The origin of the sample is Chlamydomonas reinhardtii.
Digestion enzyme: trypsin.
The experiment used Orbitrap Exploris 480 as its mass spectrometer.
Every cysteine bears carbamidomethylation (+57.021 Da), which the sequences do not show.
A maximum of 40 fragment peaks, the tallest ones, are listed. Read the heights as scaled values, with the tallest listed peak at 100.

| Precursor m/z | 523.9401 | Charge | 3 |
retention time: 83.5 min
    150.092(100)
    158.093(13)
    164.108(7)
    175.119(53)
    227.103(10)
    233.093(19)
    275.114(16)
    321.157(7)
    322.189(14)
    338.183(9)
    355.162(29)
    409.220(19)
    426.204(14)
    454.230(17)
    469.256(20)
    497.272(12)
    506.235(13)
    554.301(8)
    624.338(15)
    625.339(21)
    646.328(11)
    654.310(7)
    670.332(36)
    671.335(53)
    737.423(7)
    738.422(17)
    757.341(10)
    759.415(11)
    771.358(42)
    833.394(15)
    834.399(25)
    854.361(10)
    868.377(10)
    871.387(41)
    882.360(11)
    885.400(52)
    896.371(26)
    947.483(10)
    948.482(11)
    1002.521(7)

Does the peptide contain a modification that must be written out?
No reportable modification.

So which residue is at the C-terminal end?
Arginine, symbol R.

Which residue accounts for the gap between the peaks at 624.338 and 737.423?
Gap of 113.085 observed, consistent with residue mass 113.084 for leucine or isoleucine (L/I).

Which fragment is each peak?
y1 +R = 175.12, y2 +Y = 338.18, y3 +A = 409.22, y5 +FN = 670.33, y6 +Y = 833.39, b4 = 426.20, b6 +VV = 624.34, b7 +L = 737.42, y1-NH3 = 158.09, y2-NH3 = 321.16, y4-NH3 = 506.24, int(PEQ) = 355.16, int(PEQV) = 454.23

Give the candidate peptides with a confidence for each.
APEQVVLYFNAYR - 99%

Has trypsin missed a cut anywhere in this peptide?
None present.

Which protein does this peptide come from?
Flagellar associated protein (CHLRE_02g081050v5, A0A2K3E0J7), residues 269 to 281.

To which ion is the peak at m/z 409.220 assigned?
Ion: y3. m/z: 409.220. Corresponds to the last 3 residues (AYR), charge 1+.

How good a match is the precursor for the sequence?
Referenced to the computed m/z of 523.9402, the error is -0.2 ppm.